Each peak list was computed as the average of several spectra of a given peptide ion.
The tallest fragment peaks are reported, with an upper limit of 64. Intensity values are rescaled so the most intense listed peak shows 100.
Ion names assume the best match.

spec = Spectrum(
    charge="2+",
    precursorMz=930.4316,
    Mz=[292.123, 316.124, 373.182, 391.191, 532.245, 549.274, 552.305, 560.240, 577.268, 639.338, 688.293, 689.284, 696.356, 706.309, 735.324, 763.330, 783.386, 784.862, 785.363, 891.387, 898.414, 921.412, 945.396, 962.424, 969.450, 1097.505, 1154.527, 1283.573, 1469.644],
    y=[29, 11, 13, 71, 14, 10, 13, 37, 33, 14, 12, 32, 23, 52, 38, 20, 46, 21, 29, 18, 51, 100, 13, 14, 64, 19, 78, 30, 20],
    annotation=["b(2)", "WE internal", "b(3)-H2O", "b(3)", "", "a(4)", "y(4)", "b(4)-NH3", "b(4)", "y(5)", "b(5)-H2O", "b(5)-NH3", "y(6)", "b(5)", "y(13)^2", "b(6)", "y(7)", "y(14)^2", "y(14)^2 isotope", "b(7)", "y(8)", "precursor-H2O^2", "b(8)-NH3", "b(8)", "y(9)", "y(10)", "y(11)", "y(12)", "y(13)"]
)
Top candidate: QYVWEGQADSGSYTIR
Posterior probability: 0.99
Mods: none | Chemical formula: C82H118N22O28

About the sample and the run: Material from Zea mays was analysed. The method of fragmentation was CID.